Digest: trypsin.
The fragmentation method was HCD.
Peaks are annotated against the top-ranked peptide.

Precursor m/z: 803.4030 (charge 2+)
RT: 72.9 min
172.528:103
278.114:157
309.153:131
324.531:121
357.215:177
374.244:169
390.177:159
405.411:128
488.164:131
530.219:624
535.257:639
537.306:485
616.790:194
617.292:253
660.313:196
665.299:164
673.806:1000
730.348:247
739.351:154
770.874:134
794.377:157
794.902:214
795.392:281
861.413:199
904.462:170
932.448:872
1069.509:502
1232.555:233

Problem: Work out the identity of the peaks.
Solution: [(374.244, "y3"), (537.306, "y4"), (530.219, "b4"), (861.413, "b7"), (932.448, "b8"), (1069.509, "b9"), (535.257, "b9^2+"), (1232.555, "b10"), (616.790, "b10^2+"), (673.806, "b11^2+"), (730.348, "b12^2+"), (357.215, "y3-NH3"), (665.299, "b11-NH3^2+"), (794.902, "p-NH3^2+"), (278.114, "int YN"), (617.292, "b10^2+ 13C")]

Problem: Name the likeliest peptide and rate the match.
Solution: REEDLAFAHYNLK
Match probability: 99%

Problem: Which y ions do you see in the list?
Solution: y3 and y4.

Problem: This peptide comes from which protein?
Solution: Acyl-coenzyme A dehydrogenase (B9G79_08260, A0A1Z3N7Y6, Bdellovibrio bacteriovorus), residues 644 to 656.

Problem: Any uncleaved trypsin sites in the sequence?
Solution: Missed cleavage count: 1; located after R1.